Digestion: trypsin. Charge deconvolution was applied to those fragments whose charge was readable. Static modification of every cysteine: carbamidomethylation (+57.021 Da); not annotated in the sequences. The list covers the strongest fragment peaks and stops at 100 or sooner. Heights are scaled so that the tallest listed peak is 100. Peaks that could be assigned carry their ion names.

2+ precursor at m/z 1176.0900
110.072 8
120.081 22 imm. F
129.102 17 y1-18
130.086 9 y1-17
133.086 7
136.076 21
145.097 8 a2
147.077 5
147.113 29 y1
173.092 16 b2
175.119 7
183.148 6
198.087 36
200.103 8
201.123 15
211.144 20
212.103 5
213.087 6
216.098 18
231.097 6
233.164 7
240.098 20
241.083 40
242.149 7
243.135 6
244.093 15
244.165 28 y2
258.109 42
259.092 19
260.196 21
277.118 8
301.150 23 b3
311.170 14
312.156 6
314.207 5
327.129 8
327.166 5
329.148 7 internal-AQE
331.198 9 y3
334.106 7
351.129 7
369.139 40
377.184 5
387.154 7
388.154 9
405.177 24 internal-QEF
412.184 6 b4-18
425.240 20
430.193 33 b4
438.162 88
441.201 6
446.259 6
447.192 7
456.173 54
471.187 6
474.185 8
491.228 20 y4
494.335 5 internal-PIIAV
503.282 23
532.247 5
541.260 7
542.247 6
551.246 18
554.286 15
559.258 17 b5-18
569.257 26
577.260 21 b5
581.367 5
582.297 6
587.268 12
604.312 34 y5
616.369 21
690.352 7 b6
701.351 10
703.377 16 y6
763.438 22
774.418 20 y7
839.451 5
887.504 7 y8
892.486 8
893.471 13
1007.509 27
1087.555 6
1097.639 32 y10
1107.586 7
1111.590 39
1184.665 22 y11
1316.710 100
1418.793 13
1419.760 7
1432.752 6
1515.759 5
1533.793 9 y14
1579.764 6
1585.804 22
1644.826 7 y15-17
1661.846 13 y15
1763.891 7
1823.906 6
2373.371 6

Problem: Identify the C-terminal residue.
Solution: Lysine, K.

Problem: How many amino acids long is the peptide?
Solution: The peptide is 21 residues long.

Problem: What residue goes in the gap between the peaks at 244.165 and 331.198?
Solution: The spacing of 87.033 matches serine (S), whose residue mass is 87.032.

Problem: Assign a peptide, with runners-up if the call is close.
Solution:
1. TAQEFIQDSFSPIIAVLCSPK (probable, 90%)

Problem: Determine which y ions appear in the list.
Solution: y1, y2, y3, y4, y5, y6, y7, y8, y10, y11, y14 and y15.

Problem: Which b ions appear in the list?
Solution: b2, b3, b4, b5 and b6.

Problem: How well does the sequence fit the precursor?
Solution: The theoretical value, m/z 1176.1012, yields a relative error of -9.5 ppm.

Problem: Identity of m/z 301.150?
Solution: m/z 301.150 represents b3, namely the first 3 residues (TAQ), charge 1+.